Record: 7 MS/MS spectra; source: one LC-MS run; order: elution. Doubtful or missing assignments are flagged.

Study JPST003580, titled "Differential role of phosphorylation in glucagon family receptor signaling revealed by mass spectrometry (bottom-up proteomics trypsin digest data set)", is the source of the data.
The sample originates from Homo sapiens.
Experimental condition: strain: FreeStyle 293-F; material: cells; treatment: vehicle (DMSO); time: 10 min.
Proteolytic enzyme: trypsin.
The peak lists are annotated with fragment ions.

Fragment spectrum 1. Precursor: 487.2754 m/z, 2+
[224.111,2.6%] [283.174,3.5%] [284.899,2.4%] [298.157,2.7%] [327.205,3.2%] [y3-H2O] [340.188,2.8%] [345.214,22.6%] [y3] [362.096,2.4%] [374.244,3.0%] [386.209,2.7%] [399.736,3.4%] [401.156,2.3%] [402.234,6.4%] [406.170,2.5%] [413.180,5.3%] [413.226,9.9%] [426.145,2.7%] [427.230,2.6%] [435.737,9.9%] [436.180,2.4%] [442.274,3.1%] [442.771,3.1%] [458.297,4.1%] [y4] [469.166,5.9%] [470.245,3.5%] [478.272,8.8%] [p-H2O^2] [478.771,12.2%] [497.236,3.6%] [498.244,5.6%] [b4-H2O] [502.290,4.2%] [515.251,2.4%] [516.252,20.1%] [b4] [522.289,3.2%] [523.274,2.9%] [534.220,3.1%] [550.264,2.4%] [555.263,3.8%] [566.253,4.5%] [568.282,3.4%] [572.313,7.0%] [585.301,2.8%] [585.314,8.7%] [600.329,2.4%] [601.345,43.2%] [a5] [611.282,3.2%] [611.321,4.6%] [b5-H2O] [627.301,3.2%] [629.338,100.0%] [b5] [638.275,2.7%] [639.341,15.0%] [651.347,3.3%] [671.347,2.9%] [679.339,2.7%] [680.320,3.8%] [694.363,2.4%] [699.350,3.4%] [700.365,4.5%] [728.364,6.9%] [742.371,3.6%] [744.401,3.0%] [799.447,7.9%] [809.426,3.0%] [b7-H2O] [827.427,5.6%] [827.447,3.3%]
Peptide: [+57.0215]-RNSTIPTK
Probability correct: 0.35

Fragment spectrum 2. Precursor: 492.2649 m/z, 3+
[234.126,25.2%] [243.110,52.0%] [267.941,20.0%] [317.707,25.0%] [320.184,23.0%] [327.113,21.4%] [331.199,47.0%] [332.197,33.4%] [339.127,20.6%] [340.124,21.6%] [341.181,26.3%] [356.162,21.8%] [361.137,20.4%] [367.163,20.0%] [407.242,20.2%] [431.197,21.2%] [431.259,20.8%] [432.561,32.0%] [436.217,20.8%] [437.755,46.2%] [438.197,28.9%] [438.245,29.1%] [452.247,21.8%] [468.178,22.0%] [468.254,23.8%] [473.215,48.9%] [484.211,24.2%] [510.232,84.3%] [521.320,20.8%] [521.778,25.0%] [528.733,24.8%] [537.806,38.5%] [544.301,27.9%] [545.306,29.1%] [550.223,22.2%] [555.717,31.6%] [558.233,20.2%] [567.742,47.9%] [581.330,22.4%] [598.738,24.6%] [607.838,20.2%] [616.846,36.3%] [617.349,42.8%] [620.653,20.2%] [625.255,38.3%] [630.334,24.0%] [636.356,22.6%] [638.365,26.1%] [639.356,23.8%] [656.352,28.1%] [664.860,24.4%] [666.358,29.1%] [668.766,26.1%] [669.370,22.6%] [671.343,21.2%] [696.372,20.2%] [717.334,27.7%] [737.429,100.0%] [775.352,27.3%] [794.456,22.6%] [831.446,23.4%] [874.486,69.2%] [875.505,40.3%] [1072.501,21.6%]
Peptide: not identified

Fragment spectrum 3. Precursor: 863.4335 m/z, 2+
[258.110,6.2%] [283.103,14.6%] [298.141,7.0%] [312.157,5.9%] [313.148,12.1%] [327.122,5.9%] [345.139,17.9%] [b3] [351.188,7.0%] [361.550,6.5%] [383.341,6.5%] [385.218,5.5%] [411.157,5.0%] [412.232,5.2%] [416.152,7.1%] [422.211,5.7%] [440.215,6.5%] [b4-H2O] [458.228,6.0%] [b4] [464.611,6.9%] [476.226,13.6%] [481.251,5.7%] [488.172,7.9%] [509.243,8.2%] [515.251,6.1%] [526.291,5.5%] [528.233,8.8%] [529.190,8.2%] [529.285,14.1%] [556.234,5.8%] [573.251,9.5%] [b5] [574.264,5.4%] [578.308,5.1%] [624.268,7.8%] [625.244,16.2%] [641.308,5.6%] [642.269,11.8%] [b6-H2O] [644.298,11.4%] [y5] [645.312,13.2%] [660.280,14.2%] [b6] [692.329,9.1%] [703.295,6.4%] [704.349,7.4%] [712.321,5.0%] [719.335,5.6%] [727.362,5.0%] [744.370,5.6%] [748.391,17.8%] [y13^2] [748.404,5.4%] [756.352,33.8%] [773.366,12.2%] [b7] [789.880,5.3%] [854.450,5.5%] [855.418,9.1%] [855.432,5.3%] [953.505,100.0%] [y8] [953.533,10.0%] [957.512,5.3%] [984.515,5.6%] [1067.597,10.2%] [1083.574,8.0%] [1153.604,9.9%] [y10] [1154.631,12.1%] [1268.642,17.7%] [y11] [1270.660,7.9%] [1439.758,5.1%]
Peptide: ETNLDSLPLVDTH[+57.0215]SK
Probability correct: 0.60
Competing matches: ETNLDSLPLVD[+57.0215]THSK [0.15]
The peaks do not settle the modification site.

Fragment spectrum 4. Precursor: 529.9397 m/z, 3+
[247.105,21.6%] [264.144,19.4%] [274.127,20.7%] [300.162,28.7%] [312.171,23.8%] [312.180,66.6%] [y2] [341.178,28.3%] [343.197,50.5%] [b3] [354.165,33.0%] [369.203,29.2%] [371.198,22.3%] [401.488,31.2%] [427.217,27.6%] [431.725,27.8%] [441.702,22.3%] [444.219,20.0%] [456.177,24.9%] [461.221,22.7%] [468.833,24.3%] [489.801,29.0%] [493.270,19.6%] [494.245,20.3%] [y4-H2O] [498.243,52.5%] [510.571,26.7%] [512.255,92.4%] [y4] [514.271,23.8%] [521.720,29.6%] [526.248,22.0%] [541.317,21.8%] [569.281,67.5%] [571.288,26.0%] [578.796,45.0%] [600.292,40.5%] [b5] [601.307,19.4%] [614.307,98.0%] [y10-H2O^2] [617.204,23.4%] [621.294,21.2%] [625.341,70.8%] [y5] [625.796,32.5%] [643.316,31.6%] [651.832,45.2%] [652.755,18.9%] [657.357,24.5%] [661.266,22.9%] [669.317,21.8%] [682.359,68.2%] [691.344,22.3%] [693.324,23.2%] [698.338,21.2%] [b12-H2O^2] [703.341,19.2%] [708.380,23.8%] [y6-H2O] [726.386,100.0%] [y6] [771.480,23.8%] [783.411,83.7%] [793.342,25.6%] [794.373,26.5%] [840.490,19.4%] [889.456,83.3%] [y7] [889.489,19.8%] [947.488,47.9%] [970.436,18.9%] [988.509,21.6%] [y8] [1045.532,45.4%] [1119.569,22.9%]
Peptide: [+57.0215]-TALQEVYTLAEHR
Probability correct: 0.70

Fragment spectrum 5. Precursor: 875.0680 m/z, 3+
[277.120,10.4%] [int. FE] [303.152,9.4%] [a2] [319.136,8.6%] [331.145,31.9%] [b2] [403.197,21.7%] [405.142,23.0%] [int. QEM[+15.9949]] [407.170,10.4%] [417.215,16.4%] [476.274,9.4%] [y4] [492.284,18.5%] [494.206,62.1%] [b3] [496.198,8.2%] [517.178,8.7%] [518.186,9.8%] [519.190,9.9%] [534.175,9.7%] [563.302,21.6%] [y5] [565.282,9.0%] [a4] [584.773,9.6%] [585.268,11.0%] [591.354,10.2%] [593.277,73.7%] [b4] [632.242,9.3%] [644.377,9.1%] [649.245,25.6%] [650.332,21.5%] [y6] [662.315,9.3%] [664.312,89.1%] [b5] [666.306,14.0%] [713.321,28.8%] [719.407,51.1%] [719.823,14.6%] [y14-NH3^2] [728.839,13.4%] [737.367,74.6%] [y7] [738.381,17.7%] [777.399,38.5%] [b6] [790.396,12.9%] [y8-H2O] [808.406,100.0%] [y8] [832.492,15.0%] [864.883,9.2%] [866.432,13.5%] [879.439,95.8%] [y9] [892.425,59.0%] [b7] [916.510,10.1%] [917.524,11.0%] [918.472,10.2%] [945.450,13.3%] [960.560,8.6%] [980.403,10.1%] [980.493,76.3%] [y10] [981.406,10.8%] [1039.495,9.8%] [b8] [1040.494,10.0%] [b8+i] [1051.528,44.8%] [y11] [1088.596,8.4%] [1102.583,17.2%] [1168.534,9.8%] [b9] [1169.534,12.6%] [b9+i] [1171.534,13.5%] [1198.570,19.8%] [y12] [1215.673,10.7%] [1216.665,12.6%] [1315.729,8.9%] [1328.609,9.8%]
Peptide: [+57.0215]-LC[+57.0215]YVALDFEQEM[+15.9949]ATAASSSSLEK
Probability correct: 0.90
Mods: carbamidomethylation on the N-terminus, carbamidomethylation on C2 and oxidation on M12
Precursor mass error: -0.3 ppm
Bond coverage: 17 of 22
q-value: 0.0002
Residues whose order the peaks leave open: L1-C2, Q10-E11, S20-K23

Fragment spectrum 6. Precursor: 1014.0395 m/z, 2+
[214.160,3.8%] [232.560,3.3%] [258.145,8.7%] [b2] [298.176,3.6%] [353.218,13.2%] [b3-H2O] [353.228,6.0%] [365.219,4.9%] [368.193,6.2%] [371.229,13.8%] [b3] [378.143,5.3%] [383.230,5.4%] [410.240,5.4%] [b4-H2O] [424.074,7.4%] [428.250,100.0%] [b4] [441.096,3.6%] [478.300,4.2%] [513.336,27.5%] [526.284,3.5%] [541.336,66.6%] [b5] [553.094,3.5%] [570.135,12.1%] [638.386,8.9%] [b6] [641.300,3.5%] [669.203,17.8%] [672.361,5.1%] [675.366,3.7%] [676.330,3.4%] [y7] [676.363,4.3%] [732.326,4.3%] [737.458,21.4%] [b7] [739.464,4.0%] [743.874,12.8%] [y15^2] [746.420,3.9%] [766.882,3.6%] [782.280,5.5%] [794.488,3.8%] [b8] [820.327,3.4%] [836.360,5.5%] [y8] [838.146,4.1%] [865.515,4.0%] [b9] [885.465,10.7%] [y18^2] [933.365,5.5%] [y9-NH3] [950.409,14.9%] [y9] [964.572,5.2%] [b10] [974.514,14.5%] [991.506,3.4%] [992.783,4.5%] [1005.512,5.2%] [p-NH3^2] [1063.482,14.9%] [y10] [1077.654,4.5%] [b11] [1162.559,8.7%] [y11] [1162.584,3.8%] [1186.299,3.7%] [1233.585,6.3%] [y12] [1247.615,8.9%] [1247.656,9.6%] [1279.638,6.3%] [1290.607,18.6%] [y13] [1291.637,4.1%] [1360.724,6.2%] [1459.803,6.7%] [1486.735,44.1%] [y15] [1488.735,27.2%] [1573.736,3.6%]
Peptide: [+57.0215]-ISLGLPVGAVINC[+57.0215]ADNTGAK
Probability correct: 0.75

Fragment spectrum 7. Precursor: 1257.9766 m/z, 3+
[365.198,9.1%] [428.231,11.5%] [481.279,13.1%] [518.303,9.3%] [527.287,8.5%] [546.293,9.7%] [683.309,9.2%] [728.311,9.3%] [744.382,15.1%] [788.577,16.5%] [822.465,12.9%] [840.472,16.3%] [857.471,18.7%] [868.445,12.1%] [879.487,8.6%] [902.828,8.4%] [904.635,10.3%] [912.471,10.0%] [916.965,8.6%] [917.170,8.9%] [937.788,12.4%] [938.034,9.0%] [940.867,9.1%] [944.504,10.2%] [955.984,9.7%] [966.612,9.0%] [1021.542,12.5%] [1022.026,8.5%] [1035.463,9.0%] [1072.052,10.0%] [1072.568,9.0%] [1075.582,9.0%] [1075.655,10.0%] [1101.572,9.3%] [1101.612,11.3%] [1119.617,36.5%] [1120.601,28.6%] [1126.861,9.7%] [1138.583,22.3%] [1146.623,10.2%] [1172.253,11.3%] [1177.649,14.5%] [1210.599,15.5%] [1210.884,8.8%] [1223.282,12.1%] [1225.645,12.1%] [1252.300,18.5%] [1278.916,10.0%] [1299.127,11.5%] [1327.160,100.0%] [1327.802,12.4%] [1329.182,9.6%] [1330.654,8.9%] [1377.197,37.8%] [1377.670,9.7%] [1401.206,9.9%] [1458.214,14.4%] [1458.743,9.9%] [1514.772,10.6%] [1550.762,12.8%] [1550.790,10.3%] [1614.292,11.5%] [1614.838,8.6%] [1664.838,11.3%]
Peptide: unassigned